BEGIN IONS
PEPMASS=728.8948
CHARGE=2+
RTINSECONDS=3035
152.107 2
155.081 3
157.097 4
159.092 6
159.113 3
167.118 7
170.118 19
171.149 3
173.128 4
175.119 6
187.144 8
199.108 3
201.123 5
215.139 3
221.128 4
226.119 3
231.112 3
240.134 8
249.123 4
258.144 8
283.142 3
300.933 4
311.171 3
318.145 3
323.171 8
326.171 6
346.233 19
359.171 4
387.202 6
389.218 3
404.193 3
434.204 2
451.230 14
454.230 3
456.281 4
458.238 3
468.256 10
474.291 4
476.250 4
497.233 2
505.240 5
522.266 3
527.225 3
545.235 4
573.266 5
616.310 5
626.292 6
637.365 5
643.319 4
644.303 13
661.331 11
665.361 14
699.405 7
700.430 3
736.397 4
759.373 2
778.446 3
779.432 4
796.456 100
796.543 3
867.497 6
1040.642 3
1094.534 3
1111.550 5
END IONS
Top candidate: GVTFANAPPQQK[hydroxyisobutyryl]L - 90%
PTMs: hydroxyisobutyrylation on K12
Chemical formula: C66H105N17O20
Monoisotopic mass: 1455.7722 Da
Matched intensity: 66%
Backbone bonds with an ion: 8 of 12
Precursor neutral mass: 1455.775 Da
Order taken from the database: G1-V2, F4-A5, P9-Q10, K12-L13
Annotated peaks: 157.097 [b2], 173.128 [int(VT-28)], 201.123 [int(VT)], 221.128 [int(TF-28)], 226.119 [int(PQ)], 231.112 [int(TF-18)], 240.134 [b3-18], 249.123 [int(TF)], 258.144 [b3], 283.142 [int(NAP)], 323.171 [int(PPQ)], 346.233 [y2], 387.202 [b4-18], 404.193 [int(FANA)], 434.204 [int(TFAN)], 451.230 [int(PPQQ)], 456.281 [y3-18], 458.238 [b5-18], 474.291 [y3], 476.250 [b5], 573.266 [b6-17], 643.319 [b7-18], 644.303 [b7-17], 661.331 [b7], 665.361 [int(PPQQK[hydroxyisobutyryl])], 699.405 [y5], 779.432 [y6-17], 796.456 [y6], 867.497 [y7], 1094.534 [b11-17], 1111.550 [b11]

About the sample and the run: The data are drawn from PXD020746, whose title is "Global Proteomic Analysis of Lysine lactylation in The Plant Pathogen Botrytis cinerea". Proteome-wide survey of lysine lactylation in the necrotrophic plant pathogen Botrytis cinerea. Mycelial proteins from a pooled set of cultures were digested, lactylated peptides were enriched with a pan anti-lactyllysine antibody and identified by LC-MS/MS; there is no comparison between conditions. Sample conditions: organism: Botrytis cinerea; strain: B05.10; material: mycelium; genotype: wild type; medium: YEPD; extract: anti-lactyllysine enriched tryptic peptides. Proteolytic enzyme: trypsin. Spectra were acquired by HCD fragmentation; the instrument was Q Exactive HF.